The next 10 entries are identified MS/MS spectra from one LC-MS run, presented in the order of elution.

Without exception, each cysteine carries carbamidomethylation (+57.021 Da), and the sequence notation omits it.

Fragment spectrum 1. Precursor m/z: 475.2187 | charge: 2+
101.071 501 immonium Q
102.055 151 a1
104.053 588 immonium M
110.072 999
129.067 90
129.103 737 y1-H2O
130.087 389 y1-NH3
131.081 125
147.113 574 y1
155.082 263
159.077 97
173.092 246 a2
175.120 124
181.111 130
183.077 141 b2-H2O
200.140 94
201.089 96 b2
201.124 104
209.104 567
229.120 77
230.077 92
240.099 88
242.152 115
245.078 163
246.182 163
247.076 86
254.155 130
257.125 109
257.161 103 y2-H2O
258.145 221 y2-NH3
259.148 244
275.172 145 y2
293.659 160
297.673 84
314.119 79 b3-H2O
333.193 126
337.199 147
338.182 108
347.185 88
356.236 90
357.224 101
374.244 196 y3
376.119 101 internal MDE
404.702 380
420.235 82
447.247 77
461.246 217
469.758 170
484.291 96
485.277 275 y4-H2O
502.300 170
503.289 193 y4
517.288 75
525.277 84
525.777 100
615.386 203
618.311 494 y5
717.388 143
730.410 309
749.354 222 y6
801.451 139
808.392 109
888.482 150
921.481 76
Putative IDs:
- EAMDEVQK 0.99
Looks chimeric with: HAKPTSADLQQVK (3+, m/z 474.93): 209.10 is b2, 246.18 is y2, 337.20 is b3, 502.30 is y4, 615.39 is y5, 730.41 is y6, 801.45 is y7, 888.48 is y8, 921.48 is b9

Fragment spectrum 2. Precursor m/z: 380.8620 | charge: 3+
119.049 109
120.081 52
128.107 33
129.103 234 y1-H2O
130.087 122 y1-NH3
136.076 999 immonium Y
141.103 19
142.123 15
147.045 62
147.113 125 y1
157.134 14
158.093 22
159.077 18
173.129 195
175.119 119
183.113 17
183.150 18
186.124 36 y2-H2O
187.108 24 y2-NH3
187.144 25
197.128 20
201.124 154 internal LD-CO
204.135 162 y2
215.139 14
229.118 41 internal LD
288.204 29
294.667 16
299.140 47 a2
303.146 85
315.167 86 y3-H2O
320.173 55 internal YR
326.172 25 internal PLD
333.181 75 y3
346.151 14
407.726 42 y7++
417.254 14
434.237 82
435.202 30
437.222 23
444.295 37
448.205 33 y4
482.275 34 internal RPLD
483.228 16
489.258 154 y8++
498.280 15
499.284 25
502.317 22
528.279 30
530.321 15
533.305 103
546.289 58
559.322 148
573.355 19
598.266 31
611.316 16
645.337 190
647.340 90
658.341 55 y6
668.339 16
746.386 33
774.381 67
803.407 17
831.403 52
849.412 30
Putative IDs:
- YYRPLDEGK 0.99

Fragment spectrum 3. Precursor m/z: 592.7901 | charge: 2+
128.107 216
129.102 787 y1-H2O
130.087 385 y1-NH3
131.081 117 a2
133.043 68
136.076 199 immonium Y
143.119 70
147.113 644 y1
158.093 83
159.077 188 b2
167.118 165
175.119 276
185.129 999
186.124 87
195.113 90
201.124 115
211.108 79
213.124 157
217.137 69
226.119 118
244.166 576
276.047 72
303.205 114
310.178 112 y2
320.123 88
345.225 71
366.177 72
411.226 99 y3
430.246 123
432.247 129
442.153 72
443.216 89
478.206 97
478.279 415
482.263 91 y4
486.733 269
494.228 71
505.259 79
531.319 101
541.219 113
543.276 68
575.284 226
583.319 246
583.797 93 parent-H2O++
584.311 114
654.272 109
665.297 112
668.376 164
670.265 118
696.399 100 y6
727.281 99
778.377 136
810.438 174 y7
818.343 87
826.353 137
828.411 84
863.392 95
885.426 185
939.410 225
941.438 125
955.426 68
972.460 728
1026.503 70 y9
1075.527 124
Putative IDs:
- TGSENITATYK 0.90

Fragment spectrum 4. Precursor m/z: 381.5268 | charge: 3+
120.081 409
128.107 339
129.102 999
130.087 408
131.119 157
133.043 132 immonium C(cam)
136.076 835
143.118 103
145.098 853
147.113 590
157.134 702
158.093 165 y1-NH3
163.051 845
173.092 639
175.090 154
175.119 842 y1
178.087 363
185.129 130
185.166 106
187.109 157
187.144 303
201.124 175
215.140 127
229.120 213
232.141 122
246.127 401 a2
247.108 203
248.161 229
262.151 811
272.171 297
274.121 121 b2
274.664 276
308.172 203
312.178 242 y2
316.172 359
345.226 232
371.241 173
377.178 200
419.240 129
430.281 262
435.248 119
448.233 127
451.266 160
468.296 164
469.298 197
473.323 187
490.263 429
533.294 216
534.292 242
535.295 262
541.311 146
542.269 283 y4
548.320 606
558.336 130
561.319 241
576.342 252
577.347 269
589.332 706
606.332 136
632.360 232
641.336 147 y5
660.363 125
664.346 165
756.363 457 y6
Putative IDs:
- LCIDVTEHR 0.90

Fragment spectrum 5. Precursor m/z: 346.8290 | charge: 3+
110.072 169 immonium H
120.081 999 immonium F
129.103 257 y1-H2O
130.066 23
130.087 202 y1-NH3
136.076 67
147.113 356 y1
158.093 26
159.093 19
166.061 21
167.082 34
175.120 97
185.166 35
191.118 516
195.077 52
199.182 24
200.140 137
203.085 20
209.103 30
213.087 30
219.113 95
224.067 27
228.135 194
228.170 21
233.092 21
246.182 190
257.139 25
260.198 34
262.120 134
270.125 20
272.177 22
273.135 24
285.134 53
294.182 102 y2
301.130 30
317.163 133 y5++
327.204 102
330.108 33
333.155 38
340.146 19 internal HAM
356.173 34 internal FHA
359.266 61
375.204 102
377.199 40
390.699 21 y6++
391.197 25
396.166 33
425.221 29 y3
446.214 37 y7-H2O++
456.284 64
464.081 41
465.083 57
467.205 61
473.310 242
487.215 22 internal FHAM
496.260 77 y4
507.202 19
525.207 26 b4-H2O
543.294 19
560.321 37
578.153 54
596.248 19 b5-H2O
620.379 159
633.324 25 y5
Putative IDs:
- EEFHAMFK 0.99

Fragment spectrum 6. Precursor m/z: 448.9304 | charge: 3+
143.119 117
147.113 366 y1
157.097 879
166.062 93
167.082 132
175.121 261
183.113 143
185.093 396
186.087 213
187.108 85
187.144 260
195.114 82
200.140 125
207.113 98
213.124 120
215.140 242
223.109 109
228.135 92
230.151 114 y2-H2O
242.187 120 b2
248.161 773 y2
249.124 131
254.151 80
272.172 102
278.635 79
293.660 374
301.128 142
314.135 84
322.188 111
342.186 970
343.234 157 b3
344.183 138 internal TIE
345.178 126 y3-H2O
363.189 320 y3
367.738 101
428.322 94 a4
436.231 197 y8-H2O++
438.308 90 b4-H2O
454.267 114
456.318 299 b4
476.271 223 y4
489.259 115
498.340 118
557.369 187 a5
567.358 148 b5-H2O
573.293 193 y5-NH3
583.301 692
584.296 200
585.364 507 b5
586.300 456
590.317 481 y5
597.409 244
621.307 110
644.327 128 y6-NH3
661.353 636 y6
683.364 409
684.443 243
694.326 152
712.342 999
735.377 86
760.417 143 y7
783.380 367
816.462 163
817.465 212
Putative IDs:
- KLTIEVANLDTK 0.99

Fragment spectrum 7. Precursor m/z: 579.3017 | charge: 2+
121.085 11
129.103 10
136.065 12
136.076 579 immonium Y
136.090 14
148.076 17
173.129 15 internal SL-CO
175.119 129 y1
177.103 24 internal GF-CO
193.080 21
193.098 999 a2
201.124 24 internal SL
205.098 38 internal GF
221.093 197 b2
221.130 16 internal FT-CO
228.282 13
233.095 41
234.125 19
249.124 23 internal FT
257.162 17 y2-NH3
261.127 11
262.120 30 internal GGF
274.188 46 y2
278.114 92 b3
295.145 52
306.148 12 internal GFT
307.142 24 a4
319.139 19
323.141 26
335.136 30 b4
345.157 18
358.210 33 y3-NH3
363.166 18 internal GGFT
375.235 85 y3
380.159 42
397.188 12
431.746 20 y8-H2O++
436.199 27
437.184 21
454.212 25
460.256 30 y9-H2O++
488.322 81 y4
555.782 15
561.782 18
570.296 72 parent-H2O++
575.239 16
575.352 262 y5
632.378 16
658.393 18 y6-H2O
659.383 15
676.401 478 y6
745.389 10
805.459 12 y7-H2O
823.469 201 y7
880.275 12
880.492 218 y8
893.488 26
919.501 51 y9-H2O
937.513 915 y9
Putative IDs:
- GYGGFTSLTVR 0.99

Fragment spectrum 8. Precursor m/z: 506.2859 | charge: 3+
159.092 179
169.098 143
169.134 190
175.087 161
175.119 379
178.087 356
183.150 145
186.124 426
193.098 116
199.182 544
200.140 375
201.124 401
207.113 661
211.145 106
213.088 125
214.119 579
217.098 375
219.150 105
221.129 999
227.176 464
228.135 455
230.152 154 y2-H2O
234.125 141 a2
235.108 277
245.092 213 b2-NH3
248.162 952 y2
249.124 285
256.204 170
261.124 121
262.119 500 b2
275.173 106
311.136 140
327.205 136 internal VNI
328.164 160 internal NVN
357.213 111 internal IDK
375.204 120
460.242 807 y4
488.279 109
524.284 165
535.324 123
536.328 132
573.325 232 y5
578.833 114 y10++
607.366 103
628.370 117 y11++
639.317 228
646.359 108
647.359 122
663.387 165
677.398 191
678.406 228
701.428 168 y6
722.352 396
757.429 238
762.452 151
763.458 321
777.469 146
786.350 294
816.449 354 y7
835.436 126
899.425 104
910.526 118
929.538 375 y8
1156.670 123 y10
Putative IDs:
- FNVNIIDKLPDTK 0.99

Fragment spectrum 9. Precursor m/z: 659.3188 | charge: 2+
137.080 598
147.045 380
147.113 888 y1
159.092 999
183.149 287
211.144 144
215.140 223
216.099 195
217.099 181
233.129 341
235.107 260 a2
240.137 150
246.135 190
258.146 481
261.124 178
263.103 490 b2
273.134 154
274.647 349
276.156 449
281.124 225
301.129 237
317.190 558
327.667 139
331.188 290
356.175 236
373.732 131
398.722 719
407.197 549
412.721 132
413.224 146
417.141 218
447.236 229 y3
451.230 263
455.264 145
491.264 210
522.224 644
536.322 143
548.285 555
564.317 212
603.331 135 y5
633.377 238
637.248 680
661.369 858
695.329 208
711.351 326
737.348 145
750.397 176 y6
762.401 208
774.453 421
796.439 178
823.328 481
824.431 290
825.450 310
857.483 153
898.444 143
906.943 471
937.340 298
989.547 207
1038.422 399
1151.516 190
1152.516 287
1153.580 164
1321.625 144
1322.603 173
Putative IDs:
- FDASFFGVHYK 0.90

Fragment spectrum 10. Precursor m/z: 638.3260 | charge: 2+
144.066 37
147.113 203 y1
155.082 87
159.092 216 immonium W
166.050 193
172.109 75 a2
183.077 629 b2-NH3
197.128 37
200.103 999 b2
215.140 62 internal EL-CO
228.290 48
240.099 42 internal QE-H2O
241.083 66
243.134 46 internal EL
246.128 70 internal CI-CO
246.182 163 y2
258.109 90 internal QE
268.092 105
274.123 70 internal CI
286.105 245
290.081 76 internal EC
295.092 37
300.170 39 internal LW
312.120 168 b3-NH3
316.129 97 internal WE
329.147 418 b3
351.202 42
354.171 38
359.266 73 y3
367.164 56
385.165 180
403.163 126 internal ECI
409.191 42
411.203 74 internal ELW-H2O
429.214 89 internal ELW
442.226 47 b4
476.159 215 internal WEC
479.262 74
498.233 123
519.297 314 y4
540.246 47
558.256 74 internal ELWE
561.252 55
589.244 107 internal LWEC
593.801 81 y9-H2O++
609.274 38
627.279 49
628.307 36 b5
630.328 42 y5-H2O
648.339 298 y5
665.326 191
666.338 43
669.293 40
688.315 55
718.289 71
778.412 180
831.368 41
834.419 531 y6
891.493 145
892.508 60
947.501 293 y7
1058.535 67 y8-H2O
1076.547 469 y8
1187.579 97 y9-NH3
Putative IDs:
- AQELWECIVK 0.99

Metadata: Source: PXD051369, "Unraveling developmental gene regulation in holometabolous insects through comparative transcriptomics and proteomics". The sample originates from Bombyx mori. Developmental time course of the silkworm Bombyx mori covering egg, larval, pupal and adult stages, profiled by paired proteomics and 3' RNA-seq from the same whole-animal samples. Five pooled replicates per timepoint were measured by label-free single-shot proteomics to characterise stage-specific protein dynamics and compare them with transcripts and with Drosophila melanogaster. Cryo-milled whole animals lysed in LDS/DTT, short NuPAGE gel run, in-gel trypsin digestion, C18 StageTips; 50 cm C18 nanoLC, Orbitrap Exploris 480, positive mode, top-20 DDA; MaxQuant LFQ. Sample conditions: material: whole animal; time: pupa, day 3 post-pupation; stage: pupa. Peptides were generated by digestion with trypsin. Note that the data were acquired on Orbitrap Exploris 480 with HCD fragmentation.